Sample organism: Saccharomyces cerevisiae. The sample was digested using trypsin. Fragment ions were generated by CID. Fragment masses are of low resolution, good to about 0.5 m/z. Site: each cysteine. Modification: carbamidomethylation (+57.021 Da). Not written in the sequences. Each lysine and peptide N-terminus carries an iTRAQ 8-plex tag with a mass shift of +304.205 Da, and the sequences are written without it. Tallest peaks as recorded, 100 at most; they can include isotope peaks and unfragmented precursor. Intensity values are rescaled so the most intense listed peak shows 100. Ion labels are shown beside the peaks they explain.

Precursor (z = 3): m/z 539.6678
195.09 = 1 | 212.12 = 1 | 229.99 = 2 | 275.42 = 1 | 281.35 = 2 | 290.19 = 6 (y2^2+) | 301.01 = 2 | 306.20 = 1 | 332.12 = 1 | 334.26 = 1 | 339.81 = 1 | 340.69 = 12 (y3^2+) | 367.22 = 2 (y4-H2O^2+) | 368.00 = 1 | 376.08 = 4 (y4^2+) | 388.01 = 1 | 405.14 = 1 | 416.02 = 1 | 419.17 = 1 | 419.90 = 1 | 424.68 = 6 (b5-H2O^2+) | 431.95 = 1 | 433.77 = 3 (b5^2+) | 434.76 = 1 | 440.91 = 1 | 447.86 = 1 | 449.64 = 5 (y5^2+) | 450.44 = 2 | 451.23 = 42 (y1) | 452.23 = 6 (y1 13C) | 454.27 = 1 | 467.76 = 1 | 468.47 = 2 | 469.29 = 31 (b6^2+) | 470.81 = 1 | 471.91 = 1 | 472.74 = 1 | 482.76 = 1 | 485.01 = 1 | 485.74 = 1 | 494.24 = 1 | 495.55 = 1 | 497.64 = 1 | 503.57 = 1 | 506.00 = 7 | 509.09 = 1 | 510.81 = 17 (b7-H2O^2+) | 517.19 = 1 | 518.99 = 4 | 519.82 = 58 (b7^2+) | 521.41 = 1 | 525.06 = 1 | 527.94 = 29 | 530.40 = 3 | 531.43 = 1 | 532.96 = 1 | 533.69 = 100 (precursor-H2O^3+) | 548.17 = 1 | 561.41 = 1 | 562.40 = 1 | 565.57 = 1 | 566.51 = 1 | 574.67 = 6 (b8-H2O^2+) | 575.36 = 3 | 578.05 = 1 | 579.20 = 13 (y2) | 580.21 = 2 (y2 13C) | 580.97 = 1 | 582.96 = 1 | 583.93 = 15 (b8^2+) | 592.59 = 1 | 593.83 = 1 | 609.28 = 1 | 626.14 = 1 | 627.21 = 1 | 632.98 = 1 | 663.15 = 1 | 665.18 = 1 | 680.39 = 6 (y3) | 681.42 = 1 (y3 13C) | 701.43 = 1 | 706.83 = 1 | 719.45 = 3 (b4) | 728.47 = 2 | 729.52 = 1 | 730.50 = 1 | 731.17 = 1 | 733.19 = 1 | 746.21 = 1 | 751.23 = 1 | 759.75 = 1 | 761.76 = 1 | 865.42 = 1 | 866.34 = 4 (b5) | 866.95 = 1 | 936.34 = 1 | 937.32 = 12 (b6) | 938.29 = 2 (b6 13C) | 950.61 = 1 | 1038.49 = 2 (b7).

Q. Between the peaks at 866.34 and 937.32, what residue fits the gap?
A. The separation is 70.98, consistent with alanine (A) at residue mass 71.04.

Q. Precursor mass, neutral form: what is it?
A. (m/z − 1.00728) × 3 = 1615.982 Da.

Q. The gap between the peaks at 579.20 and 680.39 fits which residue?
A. Between the peaks lies a gap of 101.19, matching threonine (T), for which the residue mass is 101.05.

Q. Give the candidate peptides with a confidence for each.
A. LLTSFATQK, high

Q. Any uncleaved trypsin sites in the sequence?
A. No missed cleavages.

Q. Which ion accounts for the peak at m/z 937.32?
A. m/z 937.32: b6, the first 6 residues (LLTSFA), charge 1+.

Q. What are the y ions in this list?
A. y1, y2, y3, y4 and y5.